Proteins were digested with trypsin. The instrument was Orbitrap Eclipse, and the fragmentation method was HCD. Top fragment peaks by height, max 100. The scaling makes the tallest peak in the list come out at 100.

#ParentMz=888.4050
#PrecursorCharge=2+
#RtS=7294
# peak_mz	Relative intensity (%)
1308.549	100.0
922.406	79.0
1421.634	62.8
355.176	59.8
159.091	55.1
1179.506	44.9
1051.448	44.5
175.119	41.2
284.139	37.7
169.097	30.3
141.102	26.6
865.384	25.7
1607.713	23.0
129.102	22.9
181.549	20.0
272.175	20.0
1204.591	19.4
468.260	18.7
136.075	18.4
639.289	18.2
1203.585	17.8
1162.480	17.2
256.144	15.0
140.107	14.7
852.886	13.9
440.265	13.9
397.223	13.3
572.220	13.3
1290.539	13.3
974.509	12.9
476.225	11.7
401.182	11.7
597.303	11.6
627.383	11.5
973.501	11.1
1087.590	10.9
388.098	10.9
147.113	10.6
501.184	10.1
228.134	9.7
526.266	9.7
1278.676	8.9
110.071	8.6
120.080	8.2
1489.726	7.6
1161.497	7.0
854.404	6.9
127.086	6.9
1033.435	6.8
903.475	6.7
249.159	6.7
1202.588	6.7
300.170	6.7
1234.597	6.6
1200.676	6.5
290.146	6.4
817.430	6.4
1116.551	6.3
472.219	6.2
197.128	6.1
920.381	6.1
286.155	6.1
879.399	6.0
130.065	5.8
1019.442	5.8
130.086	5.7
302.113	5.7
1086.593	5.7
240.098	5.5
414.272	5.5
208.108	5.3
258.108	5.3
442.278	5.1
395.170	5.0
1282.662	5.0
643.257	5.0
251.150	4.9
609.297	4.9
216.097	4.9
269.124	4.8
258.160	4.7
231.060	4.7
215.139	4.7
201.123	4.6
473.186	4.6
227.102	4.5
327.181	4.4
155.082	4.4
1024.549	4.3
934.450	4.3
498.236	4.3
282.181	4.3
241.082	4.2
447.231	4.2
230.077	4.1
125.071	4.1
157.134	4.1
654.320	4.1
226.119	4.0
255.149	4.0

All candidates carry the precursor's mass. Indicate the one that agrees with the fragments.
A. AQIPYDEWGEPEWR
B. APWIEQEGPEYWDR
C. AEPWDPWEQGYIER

Candidate B, APWIEQEGPEYWDR. Count the b and y ions that match: 2 for A, 17 for B and 2 for C.

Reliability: 0.99
Annotation:
127.086 → int GP-CO
136.075 → imm Y
141.102 → a2+
155.082 → int GP
159.091 → imm W
169.097 → b2+
175.119 → y1+
227.102 → int PE
240.098 → int EQ-H2O
256.144 → int PW-CO
258.108 → int EQ
272.175 → int WI-CO
284.139 → int PW
290.146 → y2+
300.170 → int WI
302.113 → int WD
327.181 → a3+
355.176 → b3+
397.223 → int PWI
440.265 → a4+
468.260 → b4+
476.225 → y3+
526.266 → int PWIE
597.303 → b5+
639.289 → y4+
654.320 → int PWIEQ
852.886 → y13++
854.404 → b7+
865.384 → y6+
879.399 → p-H2O++
922.406 → y7+
1033.435 → y8-H2O+
1051.448 → y8+
1161.497 → y9-H2O+
1162.480 → y9-NH3+
1179.506 → y9+
1290.539 → y10-H2O+
1308.549 → y10+
1421.634 → y11+
1607.713 → y12+